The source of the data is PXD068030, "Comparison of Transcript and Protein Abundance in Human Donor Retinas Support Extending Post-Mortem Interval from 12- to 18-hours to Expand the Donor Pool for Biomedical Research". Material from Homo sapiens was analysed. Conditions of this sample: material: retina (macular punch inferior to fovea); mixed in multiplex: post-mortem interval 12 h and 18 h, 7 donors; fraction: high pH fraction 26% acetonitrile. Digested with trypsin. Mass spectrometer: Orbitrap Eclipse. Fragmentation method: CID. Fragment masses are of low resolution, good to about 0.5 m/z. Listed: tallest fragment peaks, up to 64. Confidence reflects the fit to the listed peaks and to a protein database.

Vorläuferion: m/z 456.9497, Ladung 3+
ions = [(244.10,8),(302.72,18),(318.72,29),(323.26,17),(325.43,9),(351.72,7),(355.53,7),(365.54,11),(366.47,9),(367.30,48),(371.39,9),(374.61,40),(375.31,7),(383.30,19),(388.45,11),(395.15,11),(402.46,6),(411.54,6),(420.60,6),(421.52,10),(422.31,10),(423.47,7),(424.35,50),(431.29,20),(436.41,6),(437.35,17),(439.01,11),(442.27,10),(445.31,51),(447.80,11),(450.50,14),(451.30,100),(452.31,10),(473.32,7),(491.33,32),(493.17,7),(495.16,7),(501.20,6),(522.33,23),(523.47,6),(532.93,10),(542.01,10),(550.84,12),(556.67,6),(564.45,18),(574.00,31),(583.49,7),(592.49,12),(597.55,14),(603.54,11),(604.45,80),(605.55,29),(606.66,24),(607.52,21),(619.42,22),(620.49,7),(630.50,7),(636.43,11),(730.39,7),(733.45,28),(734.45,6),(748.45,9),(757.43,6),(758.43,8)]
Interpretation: (tmtpro)-SVIENAK(tmtpro) (prob. 95%)
PTMs: a TMTpro tag on the N-terminus and a TMTpro tag on K7
Chemical formula: C48[13C]14H107N11[15N]4O18
Monoisotopic mass: 1367.8270 Da
Mass error: +0.2 ppm
Explained intensity: 46%
Cleavages seen: 5 of 6
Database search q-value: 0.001
Neutral mass: 1367.827 Da
Ion assignments: {"451.30": "y_1+", "522.33": "y_2+", "636.43": "y_3+", "318.72": "y_3++", "383.30": "y_4++", "491.33": "b_2+", "604.45": "b_3+", "733.45": "b_4+", "367.30": "b_4++", "424.35": "b_5++", "619.42": "y_3-NH3+", "473.32": "b_2-H2O+", "452.31": "y_1+ isotope", "523.47": "y_2+ isotope", "605.55": "b_3+ isotope", "620.49": "y_3-NH3+ isotope", "734.45": "b_4+ isotope"}